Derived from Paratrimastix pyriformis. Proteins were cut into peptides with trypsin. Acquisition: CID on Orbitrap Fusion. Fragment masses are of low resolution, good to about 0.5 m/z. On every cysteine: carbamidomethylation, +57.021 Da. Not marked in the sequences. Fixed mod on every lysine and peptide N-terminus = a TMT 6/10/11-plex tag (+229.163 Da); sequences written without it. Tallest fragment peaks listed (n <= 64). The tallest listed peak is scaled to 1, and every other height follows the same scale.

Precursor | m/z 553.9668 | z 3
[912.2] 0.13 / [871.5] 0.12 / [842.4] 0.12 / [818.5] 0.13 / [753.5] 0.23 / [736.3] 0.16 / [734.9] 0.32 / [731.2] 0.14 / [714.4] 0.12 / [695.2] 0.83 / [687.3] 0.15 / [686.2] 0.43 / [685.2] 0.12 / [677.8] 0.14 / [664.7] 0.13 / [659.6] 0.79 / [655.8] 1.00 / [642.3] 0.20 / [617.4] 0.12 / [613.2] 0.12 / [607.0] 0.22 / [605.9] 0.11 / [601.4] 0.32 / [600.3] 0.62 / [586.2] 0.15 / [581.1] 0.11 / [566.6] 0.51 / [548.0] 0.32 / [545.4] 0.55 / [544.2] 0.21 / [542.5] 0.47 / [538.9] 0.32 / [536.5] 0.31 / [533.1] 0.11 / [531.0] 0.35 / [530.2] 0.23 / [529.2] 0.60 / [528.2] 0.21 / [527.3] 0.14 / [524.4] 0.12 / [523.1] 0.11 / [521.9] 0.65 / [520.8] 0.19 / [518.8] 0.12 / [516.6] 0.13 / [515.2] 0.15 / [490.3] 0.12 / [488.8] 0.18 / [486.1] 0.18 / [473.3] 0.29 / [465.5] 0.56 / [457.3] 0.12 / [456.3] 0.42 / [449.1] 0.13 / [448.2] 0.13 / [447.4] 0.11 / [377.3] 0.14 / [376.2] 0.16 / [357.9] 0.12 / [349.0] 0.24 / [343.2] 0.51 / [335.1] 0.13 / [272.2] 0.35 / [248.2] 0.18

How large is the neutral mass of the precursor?
Result 1658.879 Da; calc: (m/z − 1.00728) × 3.

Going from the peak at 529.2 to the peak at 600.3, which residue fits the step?
Here the gap is 71.1, a match for alanine (A) with its residue mass of 71.0.

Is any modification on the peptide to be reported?
No modification to report.

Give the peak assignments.
272.2 -> y2, 343.2 -> y3, 456.3 -> b7-H2O²⁺, 465.5 -> b7²⁺, 529.2 -> y4, 531.0 -> b8²⁺, 548.0 -> p-H2O³⁺, 566.6 -> b9²⁺, 581.1 -> y10²⁺, 600.3 -> y5, 659.6 -> b10²⁺, 695.2 -> b11²⁺, 714.4 -> b5 or y6-NH3, 818.5 -> y7, 842.4 -> b6

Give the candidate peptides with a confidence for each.
AQATLQSMAWAPR
Certainty: confident, 99%

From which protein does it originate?
Uncharacterized protein (PAPYR_5637, A0ABQ8UMV8), residues 237 to 249.

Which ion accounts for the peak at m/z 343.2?
It is y3 at m/z 343.2: the last 3 residues (APR), charge 1+.

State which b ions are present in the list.
b6, b7, b8, b9, b10 and b11.